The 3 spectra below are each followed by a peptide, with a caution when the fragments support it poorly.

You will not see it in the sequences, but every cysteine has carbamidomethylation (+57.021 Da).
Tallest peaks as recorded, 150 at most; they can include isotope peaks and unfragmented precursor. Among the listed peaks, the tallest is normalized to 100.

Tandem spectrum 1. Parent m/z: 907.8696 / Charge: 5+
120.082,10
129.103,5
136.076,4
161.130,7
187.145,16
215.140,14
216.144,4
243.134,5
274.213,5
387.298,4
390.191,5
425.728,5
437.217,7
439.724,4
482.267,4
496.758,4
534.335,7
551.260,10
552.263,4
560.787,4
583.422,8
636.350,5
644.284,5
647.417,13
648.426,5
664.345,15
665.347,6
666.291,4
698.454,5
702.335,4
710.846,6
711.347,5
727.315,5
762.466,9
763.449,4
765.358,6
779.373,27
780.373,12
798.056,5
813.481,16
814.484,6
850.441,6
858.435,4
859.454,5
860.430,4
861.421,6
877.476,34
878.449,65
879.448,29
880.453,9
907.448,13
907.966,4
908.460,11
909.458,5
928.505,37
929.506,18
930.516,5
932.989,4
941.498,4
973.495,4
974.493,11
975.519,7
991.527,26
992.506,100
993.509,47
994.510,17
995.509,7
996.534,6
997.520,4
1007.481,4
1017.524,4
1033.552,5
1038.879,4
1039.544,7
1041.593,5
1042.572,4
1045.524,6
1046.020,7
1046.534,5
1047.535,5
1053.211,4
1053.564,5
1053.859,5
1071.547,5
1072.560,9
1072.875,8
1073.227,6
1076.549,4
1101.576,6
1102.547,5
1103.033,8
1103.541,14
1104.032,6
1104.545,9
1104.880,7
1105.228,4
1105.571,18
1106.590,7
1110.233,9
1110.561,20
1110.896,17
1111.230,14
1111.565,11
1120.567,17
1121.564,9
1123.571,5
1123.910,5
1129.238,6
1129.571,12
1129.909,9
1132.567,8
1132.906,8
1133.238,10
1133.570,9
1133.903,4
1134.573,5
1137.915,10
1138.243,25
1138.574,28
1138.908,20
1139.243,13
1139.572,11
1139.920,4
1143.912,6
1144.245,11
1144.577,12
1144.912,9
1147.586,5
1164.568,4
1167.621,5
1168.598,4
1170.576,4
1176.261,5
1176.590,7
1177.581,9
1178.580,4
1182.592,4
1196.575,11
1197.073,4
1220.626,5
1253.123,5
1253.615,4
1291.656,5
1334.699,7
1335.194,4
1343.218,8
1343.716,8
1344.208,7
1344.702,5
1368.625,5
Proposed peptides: no reliable match
Measured neutral mass: 4534.312 Da

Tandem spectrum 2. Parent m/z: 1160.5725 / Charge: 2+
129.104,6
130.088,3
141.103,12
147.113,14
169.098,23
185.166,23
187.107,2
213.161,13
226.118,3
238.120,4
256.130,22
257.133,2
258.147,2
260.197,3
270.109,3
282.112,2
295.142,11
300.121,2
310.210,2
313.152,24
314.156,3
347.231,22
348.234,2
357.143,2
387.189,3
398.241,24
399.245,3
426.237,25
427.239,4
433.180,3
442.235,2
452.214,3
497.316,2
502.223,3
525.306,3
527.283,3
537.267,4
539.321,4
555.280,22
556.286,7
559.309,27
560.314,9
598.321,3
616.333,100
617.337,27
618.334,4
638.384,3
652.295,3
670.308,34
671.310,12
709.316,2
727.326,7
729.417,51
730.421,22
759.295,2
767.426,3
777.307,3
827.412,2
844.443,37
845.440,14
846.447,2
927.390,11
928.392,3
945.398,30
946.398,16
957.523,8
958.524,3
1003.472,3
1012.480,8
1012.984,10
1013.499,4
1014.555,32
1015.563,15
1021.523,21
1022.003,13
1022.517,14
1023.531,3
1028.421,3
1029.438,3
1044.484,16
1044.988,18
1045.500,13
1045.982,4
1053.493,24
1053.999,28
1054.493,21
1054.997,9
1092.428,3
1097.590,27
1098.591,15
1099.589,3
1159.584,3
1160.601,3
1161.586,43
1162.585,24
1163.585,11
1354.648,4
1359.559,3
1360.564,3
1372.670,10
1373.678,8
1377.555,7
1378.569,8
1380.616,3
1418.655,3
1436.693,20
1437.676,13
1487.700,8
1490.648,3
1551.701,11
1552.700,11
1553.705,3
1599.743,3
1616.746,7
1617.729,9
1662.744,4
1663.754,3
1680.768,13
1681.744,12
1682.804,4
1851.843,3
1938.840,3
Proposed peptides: no reliable match
Measured neutral mass: 2319.130 Da

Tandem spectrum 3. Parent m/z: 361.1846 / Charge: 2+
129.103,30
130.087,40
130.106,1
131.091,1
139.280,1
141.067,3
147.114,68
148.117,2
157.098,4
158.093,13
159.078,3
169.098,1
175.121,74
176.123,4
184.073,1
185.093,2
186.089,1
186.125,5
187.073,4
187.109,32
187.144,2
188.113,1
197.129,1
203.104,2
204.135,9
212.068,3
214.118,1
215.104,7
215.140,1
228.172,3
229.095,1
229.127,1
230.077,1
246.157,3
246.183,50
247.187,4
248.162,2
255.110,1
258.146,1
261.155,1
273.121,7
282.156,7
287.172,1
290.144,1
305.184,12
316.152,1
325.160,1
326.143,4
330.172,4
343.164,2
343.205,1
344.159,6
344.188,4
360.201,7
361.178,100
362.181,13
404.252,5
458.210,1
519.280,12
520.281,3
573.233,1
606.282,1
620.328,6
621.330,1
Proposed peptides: unassigned
Measured neutral mass: 720.355 Da

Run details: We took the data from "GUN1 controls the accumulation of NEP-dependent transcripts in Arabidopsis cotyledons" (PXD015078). The sample was obtained from Arabidopsis thaliana. Soluble protein extracts from 6-day-old seedlings grown on plates with or without the plastid translation inhibitor lincomycin were analysed by DDA proteomics to find chloroplast transit peptide fragments. Wild type and gun1 mutants were compared; the runs here are wild type (Col-0) only. Soluble proteins from ground 6 DAS seedlings in HEPES buffer, short SDS-PAGE, in-gel trypsin digestion; nanoLC on a 40 cm C18 column, 60 min gradient, Q Exactive HF DDA (top 30). enzyme=trypsin.